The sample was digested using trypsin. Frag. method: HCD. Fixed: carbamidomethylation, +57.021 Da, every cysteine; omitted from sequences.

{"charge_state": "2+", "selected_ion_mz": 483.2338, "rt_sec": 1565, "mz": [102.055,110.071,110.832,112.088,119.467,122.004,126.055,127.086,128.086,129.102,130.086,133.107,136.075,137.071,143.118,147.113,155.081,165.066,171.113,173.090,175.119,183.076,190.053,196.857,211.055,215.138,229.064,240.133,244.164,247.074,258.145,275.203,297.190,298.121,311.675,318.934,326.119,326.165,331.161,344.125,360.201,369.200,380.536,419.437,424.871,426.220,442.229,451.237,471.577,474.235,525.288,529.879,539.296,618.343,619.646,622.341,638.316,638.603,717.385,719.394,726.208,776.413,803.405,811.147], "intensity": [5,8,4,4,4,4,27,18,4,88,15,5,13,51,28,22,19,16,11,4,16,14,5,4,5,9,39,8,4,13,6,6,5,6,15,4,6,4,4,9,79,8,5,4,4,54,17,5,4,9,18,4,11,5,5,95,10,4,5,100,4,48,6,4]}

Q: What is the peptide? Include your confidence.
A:
1) [+42.0106]-M[+15.9949]GPPVGGHR [99%]

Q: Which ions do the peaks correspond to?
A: 719.39 y7, 622.34 y6, 360.20 y7^2, 426.22 y4, 776.41 y8, 229.06 b2-18, 155.08 GP internal, 525.29 y5, 127.09 GP-28 internal, 175.12 y1, 311.68 y6^2, 183.08 b2-64, 247.07 b2, 344.13 b3, 369.20 y3, 110.07 H immonium, 326.12 b3-18, 451.24 parent-64^2, 190.05 b1, 112.09 R-17 immonium

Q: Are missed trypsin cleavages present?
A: None.

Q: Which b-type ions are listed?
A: b1, b2 and b3.

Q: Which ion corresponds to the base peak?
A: m/z 719.394 represents y7, namely the last 7 residues (PPVGGHR), charge 1+.

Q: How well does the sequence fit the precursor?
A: By calculation the m/z is 483.2347, which means an error of -1.9 ppm.